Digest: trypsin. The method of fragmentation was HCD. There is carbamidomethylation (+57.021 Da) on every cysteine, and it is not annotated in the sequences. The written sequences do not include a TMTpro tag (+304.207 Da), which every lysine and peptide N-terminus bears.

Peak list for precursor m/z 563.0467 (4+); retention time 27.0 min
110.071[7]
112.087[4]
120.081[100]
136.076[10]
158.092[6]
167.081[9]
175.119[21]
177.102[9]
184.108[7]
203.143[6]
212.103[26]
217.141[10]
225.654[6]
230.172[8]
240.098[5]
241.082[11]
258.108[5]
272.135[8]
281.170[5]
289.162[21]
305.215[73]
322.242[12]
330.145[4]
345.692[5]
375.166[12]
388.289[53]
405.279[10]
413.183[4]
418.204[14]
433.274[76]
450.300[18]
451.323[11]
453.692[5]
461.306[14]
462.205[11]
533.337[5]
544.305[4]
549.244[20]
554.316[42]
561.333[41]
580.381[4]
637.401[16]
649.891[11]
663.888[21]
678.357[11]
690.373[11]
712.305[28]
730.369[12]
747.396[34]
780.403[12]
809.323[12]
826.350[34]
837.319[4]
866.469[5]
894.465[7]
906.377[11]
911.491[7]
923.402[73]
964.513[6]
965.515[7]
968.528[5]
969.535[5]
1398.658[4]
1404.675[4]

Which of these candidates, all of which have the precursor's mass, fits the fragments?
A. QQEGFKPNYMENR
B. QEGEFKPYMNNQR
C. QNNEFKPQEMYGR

Answer: A (QQEGFKPNYMENR).

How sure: near certain, 99%
Ions assigned: imm F at 120.081, b1 at 433.274, tag ion at 305.215, y7 at 923.402, b2 at 561.333, b4 at 747.396, y6 at 826.350, y5 at 712.305, int(PN) at 212.103, b6 2+ at 663.888, y2 at 289.162, y1 at 175.119, y4 at 549.244, int(GFK) at 637.401, y3 at 418.204, int(PNY) at 375.166, y6-NH3 at 809.323, y10 2+ at 780.403, b4-NH3 at 730.369, b3 at 690.373, y8 2+ at 678.357, y7-NH3 at 906.377, y7 2+ at 462.205, imm Y at 136.076, a1 at 405.279, y2-NH3 at 272.135, b5 at 894.465, int(PN-CO) at 184.108, y1-NH3 at 158.092, int(QE-H2O) at 240.098, a2 at 533.337, y7-NH3 2+ at 453.692, int(QE) at 258.108, a5 at 866.469, int(FK) at 580.381, b2-NH3 at 544.305, imm R-NH3 at 112.087